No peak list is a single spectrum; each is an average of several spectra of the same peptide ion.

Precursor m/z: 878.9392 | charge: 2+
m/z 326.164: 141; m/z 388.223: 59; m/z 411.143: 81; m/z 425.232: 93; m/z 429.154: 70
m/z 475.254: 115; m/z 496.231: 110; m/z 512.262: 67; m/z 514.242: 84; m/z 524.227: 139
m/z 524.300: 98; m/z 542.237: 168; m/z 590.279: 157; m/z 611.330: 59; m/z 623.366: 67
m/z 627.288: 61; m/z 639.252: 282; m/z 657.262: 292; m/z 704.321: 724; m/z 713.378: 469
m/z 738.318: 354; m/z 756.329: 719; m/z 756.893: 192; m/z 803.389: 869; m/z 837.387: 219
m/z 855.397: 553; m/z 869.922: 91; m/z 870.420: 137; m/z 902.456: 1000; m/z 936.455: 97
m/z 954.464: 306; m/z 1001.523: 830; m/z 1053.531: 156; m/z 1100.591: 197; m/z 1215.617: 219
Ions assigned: {"y9": 902.46, "y8": 803.39, "y10": 1001.52, "y7": 704.32, "b7": 756.33, "b8": 855.40, "y14^2+": 713.38, "b7-H2O": 738.32, "b9": 954.46, "b6": 657.26, "b6-H2O": 639.25, "y12": 1215.62, "b8-H2O": 837.39, "y11": 1100.59, "y15^2+": 756.89, "b5": 542.24, "y6": 590.28, "b10": 1053.53, "internal PID": 326.16, "b5-H2O": 524.23, "parent-NH3^2+": 870.42, "y5": 475.25, "internal PIDVV": 524.30, "b9-H2O": 936.46, "internal PIDV": 425.23, "parent-H2O^2+": 869.92, "a5": 514.24, "b4-H2O": 411.14, "b4": 429.15, "internal PIDVVV": 623.37, "y4": 388.22}
Best hit: EDSPIDVVVVNDSGGVR 0.99
Intensity explained: 97%
Order taken from the database: E1-D2, G14-R17

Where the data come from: The sample was obtained from Zea mays. Fragmentation method: CID.